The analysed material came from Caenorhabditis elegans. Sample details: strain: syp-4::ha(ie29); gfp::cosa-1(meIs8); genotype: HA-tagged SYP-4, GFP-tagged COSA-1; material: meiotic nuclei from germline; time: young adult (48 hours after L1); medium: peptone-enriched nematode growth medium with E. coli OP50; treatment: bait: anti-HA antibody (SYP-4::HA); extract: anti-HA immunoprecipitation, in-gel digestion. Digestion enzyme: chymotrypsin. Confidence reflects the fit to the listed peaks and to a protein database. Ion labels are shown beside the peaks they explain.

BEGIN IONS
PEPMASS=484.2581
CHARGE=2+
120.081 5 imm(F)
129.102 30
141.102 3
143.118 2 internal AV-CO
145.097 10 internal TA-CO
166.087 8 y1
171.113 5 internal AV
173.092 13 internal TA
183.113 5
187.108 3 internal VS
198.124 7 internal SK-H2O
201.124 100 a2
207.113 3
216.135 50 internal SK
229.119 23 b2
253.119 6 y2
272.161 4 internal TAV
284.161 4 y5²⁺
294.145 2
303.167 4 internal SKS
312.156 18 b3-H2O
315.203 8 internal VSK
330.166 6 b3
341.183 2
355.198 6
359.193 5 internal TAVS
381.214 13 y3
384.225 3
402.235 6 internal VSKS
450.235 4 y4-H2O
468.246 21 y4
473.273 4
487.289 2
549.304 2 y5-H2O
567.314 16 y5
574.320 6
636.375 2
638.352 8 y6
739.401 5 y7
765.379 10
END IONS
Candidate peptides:
#1 DLTAVSKSF (prob. 0.99)
Modifications: none
Calculated monoisotopic mass: 966.5022 Da
Precursor mass error: -0.6 ppm
Intensity explained: 82%
Bond coverage: 7 of 8
Protein match: ATP-dependent RNA helicase (B0511.6, O61815)
Location: 494-502
Organism: Caenorhabditis elegans
Precursor neutral mass: 966.502 Da
Cleavage: one end was not made by the enzyme
Stretches of unproven order: D1-L2